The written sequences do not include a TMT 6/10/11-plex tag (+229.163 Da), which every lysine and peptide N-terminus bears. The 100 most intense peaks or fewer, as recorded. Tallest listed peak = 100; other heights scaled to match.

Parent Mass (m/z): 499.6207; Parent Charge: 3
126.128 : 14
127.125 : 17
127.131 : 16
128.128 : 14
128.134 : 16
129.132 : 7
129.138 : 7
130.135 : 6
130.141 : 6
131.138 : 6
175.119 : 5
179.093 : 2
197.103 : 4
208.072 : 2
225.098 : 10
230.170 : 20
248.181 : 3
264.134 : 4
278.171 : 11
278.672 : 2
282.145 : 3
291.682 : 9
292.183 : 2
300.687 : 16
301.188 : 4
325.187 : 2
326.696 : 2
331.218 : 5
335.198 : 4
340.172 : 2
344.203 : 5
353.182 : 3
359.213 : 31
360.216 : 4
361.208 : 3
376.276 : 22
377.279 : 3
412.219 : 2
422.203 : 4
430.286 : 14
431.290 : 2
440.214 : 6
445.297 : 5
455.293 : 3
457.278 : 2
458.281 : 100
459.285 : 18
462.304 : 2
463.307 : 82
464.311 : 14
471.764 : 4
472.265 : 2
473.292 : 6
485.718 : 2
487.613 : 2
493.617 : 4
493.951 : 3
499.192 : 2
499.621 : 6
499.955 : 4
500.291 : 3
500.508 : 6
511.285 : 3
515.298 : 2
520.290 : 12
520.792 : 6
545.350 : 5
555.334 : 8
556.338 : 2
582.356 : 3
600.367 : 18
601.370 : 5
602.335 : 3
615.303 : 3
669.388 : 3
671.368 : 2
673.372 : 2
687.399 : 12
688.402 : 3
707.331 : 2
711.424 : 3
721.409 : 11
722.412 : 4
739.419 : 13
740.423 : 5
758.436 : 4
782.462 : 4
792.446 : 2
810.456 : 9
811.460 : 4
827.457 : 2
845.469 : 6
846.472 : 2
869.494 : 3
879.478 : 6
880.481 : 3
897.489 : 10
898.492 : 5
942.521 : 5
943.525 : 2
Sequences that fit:
  EVPPSASHSK	99%
PTMs: only the fixed ones
Theoretical neutral mass: 1495.8400 Da
Matched intensity: 89%
Backbone bonds with an ion: 9 of 9
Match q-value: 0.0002
From protein: Protein Obscurin (Obsc, A8DYP0)
Species: Drosophila melanogaster
Peak annotations:
ion	m/z
tag reporter	126.13
tag reporter	127.13
tag reporter	127.13
tag reporter	128.13
tag reporter	128.13
tag reporter	129.13
tag reporter	129.14
tag reporter	130.14
tag reporter	130.14
tag reporter	131.14
internal SH-CO	197.10
internal SH	225.10
cleaved tag	230.17
internal PPS-H2O	264.13
internal PPS	282.15
y3-H2O^2	291.68
y3-H2O^2 13C	292.18
y3^2	300.69
y3^2 13C	301.19
a1	331.22
y4-H2O^2	335.20
y4^2	344.20
internal PPSA	353.18
b1	359.21
b1 13C	360.22
y1	376.28
y1 13C	377.28
a2	430.29
a2 13C	431.29
internal PPSAS	440.21
y2-H2O	445.30
b2	458.28
b2 13C	459.29
y2	463.31
y2 13C	464.31
y7^2	471.76
y7^2 13C	472.27
precursor-H2O^3	493.62
precursor-H2O^3 13C	493.95
precursor^3	499.62
precursor^3 13C	499.96
precursor^3 13C2	500.29
y8-H2O^2	511.29
y8^2	520.29
y8^2 13C	520.79
b3	555.33
b3 13C	556.34
y3-H2O	582.36
y3	600.37
y3 13C	601.37
y4-H2O	669.39
y4	687.40
y4 13C	688.40
a5	711.42
b5-H2O	721.41
b5-H2O 13C	722.41
b5	739.42
b5 13C	740.42
y5	758.44
a6	782.46
b6-H2O	792.45
b6	810.46
b6 13C	811.46
y6-H2O	827.46
y6	845.47
y6 13C	846.47
a7	869.49
b7-H2O	879.48
b7-H2O 13C	880.48
b7	897.49
b7 13C	898.49
y7	942.52
y7 13C	943.53

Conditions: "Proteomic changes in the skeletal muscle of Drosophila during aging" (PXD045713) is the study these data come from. Sample species: Drosophila melanogaster. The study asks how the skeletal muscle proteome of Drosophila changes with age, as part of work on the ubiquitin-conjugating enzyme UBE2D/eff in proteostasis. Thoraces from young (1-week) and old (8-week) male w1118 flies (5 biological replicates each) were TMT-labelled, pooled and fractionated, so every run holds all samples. Experimental condition: run type: fraction series; strain: w1118; material: thorax (skeletal muscle), male; mixed conditions: age 1 week and 8 weeks; fraction: 10. Protein digestion was performed with trypsin. Instrument: Orbitrap Fusion (fragmentation by HCD).